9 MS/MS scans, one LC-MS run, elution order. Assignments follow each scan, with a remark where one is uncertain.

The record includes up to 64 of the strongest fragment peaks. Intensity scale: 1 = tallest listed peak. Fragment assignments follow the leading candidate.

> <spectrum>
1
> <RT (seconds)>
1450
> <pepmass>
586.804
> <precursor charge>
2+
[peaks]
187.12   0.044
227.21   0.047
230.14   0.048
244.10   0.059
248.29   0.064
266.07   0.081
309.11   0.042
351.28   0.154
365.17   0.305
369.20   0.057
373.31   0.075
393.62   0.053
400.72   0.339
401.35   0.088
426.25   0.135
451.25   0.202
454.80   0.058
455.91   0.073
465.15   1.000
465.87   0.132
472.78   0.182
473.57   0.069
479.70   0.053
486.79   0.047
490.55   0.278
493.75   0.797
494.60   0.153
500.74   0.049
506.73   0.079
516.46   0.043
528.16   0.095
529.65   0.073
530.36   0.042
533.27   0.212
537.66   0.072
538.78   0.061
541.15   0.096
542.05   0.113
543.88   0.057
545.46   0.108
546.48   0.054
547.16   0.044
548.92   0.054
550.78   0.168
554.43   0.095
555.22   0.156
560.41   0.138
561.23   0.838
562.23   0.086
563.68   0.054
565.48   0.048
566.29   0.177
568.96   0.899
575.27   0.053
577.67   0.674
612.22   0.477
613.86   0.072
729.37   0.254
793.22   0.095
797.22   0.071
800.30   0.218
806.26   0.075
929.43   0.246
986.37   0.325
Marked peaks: y2 (187.12), y3 (244.10), y7 (612.22), y9 (806.26), b3 (561.23), b5 (729.37), b5^2 (365.17), b6 (800.30), b6^2 (400.72), b7 (929.43), b7^2 (465.15), b8 (986.37), b8^2 (493.75), a3 (533.27), precursor-H2O^2 (577.67), b3 iso1 (562.23)
Matches: {"(tmt)-HGHPAAEGPA": "99%"}
Formula: C48[13C]4H78N15[15N]O15

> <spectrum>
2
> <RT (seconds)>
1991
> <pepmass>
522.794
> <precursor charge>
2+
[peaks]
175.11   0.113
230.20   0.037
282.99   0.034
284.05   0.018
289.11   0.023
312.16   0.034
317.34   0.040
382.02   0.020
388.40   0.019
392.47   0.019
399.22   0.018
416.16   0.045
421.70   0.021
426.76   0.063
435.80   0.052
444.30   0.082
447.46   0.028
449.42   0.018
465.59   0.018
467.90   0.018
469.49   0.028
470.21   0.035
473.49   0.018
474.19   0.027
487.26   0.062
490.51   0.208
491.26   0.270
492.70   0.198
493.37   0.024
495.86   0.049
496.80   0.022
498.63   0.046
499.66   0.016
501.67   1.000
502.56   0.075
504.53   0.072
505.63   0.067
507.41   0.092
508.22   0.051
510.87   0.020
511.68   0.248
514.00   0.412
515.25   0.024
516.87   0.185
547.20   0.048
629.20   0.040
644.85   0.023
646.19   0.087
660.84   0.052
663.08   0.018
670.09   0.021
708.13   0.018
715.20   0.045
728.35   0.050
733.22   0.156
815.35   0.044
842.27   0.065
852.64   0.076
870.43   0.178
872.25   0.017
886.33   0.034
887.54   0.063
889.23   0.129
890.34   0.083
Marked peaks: y1 (175.11), y2 (312.16), y5 (629.20), y6 (728.35), b2 (416.16), b3 (547.20), b4 (646.19), b5 (733.22), b6 (870.43), y3-NH3 (382.02), a1 (289.11), precursor-H2O^2 (514.00)
Matches: {"(tmt)-SVMVSHR": "99%"}
Formula: C41[13C]4H78N13[15N]O12S

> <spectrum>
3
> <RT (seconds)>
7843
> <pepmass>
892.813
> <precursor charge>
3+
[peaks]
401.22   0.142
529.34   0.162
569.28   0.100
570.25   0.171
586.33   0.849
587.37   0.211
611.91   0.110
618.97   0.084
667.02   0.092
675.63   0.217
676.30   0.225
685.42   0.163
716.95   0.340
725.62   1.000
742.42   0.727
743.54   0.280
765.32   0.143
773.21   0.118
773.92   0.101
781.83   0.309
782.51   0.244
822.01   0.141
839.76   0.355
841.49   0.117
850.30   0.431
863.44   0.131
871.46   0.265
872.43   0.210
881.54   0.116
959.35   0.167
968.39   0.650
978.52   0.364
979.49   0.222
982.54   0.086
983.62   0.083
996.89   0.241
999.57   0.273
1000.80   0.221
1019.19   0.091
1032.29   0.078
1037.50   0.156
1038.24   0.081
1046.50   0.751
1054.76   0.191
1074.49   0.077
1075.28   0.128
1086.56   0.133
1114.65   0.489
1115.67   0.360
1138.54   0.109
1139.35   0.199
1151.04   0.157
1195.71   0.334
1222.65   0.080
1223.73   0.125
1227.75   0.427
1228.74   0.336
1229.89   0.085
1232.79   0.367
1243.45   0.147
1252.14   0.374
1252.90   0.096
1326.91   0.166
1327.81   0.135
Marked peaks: y3 (401.22), y4 (529.34), y5 (586.33), y6 (685.42), y7 (742.42), y8 (871.46), y9 (999.57), y10 (1114.65), y11 (1227.75), y15^2 (850.30), y19^3 (822.01), b5 (863.44), b6 (978.52), b8 (1222.65), b8^2 (611.91), b10^2 (725.62), b11^2 (781.83), b12^2 (839.76), b14^2 (968.39), b16^2 (1046.50), b17^2 (1074.49), b18^2 (1138.54), b20^2 (1252.14), y9-NH3 (982.54), y5 iso1 (587.37), y7 iso1 (743.54), b6 iso1 (979.49), y10 iso1 (1115.67), y11 iso1 (1228.74)
Matches: {"NVYEK(tmt)DPFQVLDQEGVGQLIR": "99%"}
Formula: C117[13C]4H191N30[15N]O37

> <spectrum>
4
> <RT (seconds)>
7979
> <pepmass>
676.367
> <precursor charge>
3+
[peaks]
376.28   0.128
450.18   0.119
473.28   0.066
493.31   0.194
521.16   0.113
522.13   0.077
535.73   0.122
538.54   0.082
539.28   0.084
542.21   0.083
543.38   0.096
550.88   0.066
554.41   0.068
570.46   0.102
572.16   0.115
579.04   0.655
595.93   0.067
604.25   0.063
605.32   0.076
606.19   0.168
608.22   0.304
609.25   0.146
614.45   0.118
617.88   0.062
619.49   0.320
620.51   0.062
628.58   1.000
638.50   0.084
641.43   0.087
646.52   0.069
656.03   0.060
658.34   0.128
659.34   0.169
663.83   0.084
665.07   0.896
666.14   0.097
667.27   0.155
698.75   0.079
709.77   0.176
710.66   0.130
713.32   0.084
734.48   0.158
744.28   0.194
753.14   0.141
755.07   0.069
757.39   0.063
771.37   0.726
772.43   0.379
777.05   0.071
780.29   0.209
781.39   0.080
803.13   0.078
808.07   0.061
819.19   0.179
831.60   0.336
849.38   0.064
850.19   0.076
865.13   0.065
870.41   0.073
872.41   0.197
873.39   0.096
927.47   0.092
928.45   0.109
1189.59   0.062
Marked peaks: y3 (450.18), y5 (608.22), y6 (771.37), y7 (870.41), y8 (927.47), b3 (543.38), b4 (658.34), b5 (757.39), b6 (872.41), b9^2 (579.04), b10^2 (628.58), b11^2 (709.77), b10-H2O^2 (619.49), y4 or y9^2 (521.16), y5 iso1 (609.25), y6 iso1 (772.43), b6 iso1 (873.39)
Matches: {"(tmt)-TVLDVDLNGVYSAQFR picked at isotope +1": "90%"}
Formula: C88[13C]4H145N22[15N]O28

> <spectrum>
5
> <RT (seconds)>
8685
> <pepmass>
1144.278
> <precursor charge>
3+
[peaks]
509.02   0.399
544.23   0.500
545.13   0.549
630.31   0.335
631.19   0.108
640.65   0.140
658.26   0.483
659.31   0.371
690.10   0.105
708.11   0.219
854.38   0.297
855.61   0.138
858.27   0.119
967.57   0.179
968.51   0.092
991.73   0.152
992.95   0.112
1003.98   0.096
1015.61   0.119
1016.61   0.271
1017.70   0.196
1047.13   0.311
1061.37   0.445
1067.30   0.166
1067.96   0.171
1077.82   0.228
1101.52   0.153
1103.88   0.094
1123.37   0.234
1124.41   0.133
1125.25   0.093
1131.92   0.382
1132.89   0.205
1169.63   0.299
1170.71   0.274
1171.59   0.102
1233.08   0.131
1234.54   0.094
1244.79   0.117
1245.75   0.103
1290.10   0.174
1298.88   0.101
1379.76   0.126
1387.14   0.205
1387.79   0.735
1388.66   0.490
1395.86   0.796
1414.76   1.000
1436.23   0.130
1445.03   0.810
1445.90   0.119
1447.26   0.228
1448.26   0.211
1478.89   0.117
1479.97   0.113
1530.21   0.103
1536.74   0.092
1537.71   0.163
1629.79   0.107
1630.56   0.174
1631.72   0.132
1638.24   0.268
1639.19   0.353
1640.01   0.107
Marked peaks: y5 (544.23), y7 (1016.61), y7^2 (509.02), y9 (1244.79), y11 (1414.76), y11^2 (708.11), y19^2 (1067.30), y20^2 (1131.92), y22^2 (1233.08), b5 (545.13), b6 (658.26), b8 (854.38), b9 (967.57), b11 (1169.63), b28^2 (1536.74), y25^2 or b25^2 (1387.14), b9 iso1 (968.51), y7 iso1 (1017.70), b11 iso1 (1170.71), y9 iso1 (1245.75)
Matches: {"(tmt)-SGGGGIPVISDEAGGFTGVEAVIDK(tmt)DLAGQR": "90%"}
Formula: C143[13C]8H246N38[15N]2O50

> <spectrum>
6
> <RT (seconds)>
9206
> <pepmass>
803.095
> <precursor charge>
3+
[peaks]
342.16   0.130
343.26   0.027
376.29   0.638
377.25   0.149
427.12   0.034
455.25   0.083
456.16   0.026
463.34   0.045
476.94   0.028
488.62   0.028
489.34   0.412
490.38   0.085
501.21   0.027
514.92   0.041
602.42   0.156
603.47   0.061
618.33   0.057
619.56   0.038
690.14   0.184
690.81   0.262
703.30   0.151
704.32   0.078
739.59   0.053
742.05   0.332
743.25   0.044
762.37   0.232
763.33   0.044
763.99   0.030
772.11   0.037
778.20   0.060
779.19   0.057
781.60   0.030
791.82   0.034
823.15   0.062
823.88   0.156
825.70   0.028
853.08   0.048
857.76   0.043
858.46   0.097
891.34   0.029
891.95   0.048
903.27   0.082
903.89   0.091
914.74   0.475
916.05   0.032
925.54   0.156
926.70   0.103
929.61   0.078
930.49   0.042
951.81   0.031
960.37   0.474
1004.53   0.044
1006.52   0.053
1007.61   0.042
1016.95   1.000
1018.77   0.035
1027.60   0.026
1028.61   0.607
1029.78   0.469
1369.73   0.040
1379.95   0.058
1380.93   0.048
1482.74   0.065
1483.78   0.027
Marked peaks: y1 (376.29), y2 (489.34), y3 (602.42), y4 (762.37), y5 (925.54), y5^2 (463.34), y9^2 (690.81), y12^2 (853.08), b3 (501.21), b5 (703.30), b8 (1028.61), b8^2 (514.92), b11 (1369.73), b12 (1482.74), b12^2 (742.05), b13^2 (823.88), b14^2 (903.89), b15^2 (960.37), b16^2 (1016.95), y1 iso1 (377.25), y2 iso1 (490.38), y3 iso1 (603.47), b5 iso1 (704.32), y4 iso1 (763.33), y5 iso1 (926.70), b8 iso1 (1029.78), b12 iso1 (1483.78)
Matches: {"(tmt)-VN(deam)GMAPEVPEDIYC(cam)LIK(tmt)": "95%"}
Formula: C102[13C]8H177N21[15N]2O32S2

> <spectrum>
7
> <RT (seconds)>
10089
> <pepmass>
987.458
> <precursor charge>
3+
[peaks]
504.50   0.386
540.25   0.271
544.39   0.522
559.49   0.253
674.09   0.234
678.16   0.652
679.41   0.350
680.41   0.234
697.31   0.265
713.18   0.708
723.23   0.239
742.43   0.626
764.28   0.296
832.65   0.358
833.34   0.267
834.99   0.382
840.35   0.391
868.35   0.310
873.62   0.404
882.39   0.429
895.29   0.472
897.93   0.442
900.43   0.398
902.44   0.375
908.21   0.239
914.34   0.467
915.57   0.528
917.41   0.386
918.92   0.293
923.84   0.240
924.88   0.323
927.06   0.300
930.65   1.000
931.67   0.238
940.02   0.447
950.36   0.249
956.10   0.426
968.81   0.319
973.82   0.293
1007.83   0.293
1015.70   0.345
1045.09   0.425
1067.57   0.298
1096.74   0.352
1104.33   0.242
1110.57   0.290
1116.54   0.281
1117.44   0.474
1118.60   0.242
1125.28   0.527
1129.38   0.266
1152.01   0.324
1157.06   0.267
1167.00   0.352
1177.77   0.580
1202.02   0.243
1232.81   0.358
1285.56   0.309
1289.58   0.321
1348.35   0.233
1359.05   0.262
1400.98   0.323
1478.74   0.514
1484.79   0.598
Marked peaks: y8 (873.62), y9 (930.65), y10 (1116.54), b4 (544.39), b12^2 (742.43), b14-H2O^2 (832.65), y9 iso1 (931.67)
Matches: {"(tmt)-SGGISC(cam)DTANYQPTYWGC(cam)PWLAGGL": "90%"}
Formula: C129[13C]4H191N32[15N]O40S2

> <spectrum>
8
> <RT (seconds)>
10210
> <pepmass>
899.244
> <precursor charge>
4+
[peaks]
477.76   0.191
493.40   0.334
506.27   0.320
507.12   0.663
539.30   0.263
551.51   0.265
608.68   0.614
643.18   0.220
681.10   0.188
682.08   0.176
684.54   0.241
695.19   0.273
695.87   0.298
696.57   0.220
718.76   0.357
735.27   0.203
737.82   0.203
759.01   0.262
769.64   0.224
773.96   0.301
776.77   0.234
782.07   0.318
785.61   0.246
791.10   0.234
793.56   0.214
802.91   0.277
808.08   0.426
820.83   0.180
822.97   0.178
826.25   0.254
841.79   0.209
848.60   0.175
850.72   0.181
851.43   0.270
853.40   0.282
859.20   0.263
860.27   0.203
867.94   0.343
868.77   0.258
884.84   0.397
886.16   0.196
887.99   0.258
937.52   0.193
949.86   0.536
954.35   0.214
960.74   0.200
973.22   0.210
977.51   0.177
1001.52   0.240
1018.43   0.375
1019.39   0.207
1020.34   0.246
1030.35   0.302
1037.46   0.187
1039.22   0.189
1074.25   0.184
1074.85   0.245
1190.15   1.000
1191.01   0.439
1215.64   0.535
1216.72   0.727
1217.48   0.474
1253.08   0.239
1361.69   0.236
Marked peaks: y2 (507.12), y4 (695.19), y5 (808.08), y7 (1018.43), y12^2 (759.01), y21^2 (1190.15), b7 (973.22), b9 (1215.64), b15^2 (884.84), b18-H2O^2 (1030.35), y7 iso1 (1019.39)
Matches: {"(tmt)-GAQVVEC(cam)ELPAGQ(deam)QAPLVVLGQTPLLGMMK(tmt)": "30%", "(tmt)-GAQVVEC(cam)ELPAGQQ(deam)APLVVLGQTPLLGMMK(tmt)": "15%", "(tmt)-GAQVVEC(cam)ELPAGQQAPLVVLGQ(deam)TPLLGMMK(tmt)": "10%"}

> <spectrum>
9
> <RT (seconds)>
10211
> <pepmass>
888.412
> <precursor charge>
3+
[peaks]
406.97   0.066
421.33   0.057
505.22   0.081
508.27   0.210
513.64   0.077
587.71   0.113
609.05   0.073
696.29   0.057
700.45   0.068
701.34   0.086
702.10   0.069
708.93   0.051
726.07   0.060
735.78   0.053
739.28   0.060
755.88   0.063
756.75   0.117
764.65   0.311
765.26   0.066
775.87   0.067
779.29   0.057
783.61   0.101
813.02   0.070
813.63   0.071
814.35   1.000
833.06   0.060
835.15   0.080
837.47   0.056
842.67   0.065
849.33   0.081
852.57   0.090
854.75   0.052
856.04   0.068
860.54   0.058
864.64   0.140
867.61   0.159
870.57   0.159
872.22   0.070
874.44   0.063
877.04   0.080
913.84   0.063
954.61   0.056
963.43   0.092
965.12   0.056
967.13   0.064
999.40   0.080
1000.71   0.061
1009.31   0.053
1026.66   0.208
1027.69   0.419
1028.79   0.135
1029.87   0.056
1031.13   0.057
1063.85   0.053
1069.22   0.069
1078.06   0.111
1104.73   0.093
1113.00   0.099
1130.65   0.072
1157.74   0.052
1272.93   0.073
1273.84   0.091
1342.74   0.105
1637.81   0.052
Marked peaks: y3 (421.33), y4 (508.27), y6 (756.75), y9 (1130.65), b5 (813.63), b9 (1273.84), b10^2 (701.34), b16^2 (1078.06), y7-NH3 (867.61), b8-NH3 (1157.74), b16-H2O^2 (1069.22), b7 or b15^2 (1027.69)
Matches: {"(tmt)-QNPEN(deam)TIFVQMMDQFTSMDR picked at isotope +1": "30%", "(tmt)-QN(deam)PENTIFVQMMDQFTSMDR picked at isotope +1": "30%", "(tmt)-Q(deam)NPENTIFVQMMDQFTSMDR picked at isotope +1": "10%", "(tmt)-QNPENTIFVQ(deam)MMDQFTSMDR picked at isotope +1": "5%"}

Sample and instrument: The sample material stems from Paratrimastix pyriformis. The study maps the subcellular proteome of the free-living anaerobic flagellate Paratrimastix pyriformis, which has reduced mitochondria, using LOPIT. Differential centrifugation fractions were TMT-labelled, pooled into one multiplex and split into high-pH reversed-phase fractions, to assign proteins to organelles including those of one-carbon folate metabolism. Recorded for this sample: material: cells; tmt channels: differential centrifugation subcellular fractions (LOPIT). The digestion used trypsin. How were the spectra acquired? On Orbitrap Fusion, using CID. Low-resolution MS/MS; allow 0.5 m/z on fragment masses.